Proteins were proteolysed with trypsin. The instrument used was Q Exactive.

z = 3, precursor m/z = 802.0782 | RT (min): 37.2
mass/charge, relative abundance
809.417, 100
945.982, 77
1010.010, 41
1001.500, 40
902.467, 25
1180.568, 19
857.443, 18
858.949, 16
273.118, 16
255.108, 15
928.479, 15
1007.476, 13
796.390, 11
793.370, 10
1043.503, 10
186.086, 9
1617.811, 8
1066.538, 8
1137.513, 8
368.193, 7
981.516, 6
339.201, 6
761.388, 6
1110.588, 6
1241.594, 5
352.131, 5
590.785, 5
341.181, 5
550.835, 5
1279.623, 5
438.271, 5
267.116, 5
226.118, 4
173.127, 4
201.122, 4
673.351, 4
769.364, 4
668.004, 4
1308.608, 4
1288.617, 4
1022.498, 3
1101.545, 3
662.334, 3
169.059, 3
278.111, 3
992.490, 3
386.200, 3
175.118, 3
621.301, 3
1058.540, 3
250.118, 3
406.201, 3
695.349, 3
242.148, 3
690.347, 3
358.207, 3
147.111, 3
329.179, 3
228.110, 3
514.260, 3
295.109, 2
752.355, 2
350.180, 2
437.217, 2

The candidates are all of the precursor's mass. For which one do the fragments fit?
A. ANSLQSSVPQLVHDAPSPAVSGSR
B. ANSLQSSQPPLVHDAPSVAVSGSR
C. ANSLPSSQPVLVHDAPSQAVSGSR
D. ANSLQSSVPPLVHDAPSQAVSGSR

Option A, ANSLQSSVPQLVHDAPSPAVSGSR. Matched b and y ion counts: 19 for A, 11 for B, 8 for C and 14 for D.

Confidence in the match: very high, 99%
Interpreted peaks: 169.06 is b2-17; 173.13 is int(SL-28); 175.12 is y1; 186.09 is b2; 201.12 is int(SL); 226.12 is int(PQ); 242.15 is int(LQ); 255.11 is b3-18; 273.12 is b3; 329.18 is int(SLQ); 339.20 is int(PQL); 358.21 is a4; 368.19 is b4-18; 386.20 is b4; 406.20 is y4; 438.27 is int(VPQL); 514.26 is b5; 590.79 is y12(2+); 673.35 is y7; 690.35 is int(PQLVHD); 796.39 is p-17(3+); 809.42 is y16(2+); 857.44 is y9; 858.95 is y17(2+); 902.47 is y18(2+); 928.48 is y10; 945.98 is y19(2+); 1001.50 is y20-17(2+); 1010.01 is y20(2+); 1043.50 is y11; 1101.55 is y22-17(2+); 1180.57 is y12; 1279.62 is y13; 1617.81 is y16